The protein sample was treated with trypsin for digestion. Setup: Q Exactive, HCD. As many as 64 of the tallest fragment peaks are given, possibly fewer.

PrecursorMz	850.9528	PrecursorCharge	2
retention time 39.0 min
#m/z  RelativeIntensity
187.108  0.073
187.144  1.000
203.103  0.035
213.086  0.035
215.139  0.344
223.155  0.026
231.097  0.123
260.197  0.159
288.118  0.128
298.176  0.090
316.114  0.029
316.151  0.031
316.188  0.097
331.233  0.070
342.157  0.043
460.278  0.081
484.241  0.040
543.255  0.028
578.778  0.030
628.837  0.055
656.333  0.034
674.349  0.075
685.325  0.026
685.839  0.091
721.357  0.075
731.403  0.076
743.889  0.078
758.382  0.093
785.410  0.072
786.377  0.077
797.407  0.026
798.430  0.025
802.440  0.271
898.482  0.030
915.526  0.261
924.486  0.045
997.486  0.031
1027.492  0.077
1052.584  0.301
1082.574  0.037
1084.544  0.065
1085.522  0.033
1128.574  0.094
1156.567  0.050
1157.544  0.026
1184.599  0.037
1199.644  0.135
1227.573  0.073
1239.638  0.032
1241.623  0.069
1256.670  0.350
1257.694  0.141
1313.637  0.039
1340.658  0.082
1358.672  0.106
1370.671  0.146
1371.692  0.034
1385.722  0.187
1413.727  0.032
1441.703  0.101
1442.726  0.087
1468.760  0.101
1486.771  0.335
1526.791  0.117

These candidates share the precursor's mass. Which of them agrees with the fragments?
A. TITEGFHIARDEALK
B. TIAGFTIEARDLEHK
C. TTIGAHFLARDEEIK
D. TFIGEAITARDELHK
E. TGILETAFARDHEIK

The answer is TITEGFHIARDEALK, option A.

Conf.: 99%
What each peak is:
a2: 187.14
y11: 1256.67
b2: 215.14
y13: 1486.77
y9: 1052.58
y7: 802.44
y8: 915.53
y12: 1385.72
y2: 260.20
b12: 1370.67
y10: 1199.64
int TEG: 288.12
int TE: 231.10
b13: 1441.70
y13-H2O: 1468.76
b3: 316.19
a7: 758.38
b12^2: 685.84
b3-H2O: 298.18
y4: 460.28
y13^2: 743.89
b7: 786.38
y6: 731.40
b13^2: 721.36
y7-NH3: 785.41
y3: 331.23
b11: 1241.62
y11^2: 628.84
int GFH: 342.16
b5-H2O: 484.24
int TE-CO: 203.10
int TE-H2O: 213.09
y11-NH3: 1239.64
int DEA: 316.11